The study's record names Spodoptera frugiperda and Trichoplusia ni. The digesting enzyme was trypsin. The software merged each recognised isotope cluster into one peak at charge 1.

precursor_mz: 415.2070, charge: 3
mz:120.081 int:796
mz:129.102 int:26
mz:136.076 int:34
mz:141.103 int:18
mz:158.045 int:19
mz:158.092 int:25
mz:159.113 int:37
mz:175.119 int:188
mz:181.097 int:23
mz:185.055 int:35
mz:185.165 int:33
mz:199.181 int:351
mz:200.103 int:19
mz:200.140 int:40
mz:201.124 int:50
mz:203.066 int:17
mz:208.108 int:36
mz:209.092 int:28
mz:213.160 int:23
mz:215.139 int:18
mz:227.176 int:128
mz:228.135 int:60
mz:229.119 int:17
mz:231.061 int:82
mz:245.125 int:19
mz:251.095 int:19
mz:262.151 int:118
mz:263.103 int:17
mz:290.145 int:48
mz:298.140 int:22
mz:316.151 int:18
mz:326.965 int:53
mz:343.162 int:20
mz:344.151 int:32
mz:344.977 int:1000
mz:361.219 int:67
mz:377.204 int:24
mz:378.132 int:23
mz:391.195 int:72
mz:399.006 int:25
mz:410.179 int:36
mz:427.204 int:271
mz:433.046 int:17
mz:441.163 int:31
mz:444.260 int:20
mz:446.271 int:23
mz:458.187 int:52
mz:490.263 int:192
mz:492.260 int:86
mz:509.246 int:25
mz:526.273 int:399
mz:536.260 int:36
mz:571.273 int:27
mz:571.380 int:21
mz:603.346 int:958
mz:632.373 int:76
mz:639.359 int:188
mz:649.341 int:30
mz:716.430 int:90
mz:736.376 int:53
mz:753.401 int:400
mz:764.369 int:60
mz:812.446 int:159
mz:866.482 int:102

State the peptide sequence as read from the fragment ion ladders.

The precursor at m/z 415.2070, charge 3+, has a neutral mass of 1242.599 Da.

Starting from water plus a proton (19.018), the y series reads from the C-terminus:
y1 175.119: +156.101 = R
y2 290.145: +115.026 = D
y3 427.204: +137.059 = H
y4 526.273: +99.069 = V
y5 639.359: +113.086 = L/I
y6 753.401: +114.042 = N
y7 866.482: +113.081 = L/I
From the final y ion to the whole peptide (MH+): 377.12 = a stretch of undetermined residues

b series (read from the N-terminus; start 1.007, a proton):
b2 263.103: +262.096 = possibly D + F, or M + M
b3 378.132: +115.029 = D

Partial sequence: [262.096]DLNLVHDR. L is written for L/I.

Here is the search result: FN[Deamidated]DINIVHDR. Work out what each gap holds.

FN[Deamidated] accounts for the 262.096 gap (calc. 262.095).
The peptide's calculated mass is 1242.599 Da.

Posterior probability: 0.98
Matched peaks:
- y1, 175.12
- y2, 290.15
- y3, 427.20
- y4, 526.27
- y5, 639.36
- y6, 753.40
- y6^2, 377.20
- y7, 866.48
- b2, 263.10
- b3, 378.13
- y1-17, 158.09
- y3-17, 410.18
- y4-17, 509.25
- y6-17, 736.38
- internal DIN, 343.16
- internal N[Deamidated]DIN, 458.19
- immonium F, 120.08